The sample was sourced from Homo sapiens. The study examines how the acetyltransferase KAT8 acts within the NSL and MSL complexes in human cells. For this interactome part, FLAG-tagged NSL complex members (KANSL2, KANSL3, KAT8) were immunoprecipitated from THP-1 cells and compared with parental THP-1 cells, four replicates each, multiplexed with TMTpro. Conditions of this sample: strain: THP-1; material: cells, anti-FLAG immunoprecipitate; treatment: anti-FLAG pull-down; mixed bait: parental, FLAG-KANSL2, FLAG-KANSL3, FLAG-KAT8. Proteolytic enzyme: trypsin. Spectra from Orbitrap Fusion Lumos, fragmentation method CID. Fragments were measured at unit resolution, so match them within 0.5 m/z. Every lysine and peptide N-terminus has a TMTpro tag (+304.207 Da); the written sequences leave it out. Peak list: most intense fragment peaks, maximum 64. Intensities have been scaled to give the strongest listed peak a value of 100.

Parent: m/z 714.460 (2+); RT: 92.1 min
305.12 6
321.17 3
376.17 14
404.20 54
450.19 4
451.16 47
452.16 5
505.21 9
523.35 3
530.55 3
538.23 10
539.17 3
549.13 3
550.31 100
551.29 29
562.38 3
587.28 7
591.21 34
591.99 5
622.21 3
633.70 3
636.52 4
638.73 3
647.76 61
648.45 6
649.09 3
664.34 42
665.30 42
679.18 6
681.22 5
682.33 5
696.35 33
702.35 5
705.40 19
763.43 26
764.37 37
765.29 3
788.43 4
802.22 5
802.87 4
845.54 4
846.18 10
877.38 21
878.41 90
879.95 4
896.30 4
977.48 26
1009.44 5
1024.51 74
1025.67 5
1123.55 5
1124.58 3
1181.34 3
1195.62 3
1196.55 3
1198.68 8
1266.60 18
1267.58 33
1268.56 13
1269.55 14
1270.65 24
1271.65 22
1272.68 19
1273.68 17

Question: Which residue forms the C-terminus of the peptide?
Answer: Lysine, i.e. K.

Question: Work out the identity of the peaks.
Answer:
y1: 451.16
y2: 550.31
y4: 764.37
y5: 877.38
y6: 1024.51
b1: 404.20
b2: 551.29
b3: 664.34
b4: 763.43
b5: 878.41
b6: 977.48
a1: 376.17
a2: 523.35
precursor-H2O++: 705.40
y1 13C: 452.16
y4 13C: 765.29
y6 13C: 1025.67

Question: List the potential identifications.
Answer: VFIVDVK (99%)

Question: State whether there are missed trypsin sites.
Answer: It has none.

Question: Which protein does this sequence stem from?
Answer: Large ribosomal subunit protein uL23 (RPL23A, P62750), residues 97 to 103.